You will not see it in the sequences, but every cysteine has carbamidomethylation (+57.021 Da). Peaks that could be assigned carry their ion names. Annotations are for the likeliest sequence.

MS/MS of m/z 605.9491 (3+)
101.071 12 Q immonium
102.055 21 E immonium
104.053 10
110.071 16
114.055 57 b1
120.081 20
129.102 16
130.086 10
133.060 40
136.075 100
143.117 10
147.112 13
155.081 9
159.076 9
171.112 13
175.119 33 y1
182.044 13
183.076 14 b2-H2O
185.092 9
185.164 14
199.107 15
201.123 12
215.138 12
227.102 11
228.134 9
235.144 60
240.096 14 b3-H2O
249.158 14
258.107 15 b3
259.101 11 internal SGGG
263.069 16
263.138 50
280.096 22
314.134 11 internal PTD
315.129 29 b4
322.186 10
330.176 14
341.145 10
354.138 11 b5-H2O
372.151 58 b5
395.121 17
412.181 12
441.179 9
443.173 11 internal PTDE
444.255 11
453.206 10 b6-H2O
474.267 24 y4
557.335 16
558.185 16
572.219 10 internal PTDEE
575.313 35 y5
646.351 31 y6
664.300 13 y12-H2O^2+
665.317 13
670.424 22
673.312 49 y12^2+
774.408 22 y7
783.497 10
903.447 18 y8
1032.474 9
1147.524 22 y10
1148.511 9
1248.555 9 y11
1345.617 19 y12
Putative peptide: (+42.01)-ASGGGVPTDEEQATGLER [99%]
PTMs: acetylation on the N-terminus; Calculated mass: 1814.8283 Da; Explained intensity: 44%; Bond coverage: 13 of 17; From protein: Cytochrome c oxidase subunit 5B, mitochondrial (COX5B, P10606); Residues: 32-49

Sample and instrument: In terms of species, the sample is from Homo sapiens. Sample details: material: colorectal tissue, microdissected cells (FFPE); clinical group: normal mucosa. The fragments were produced by HCD.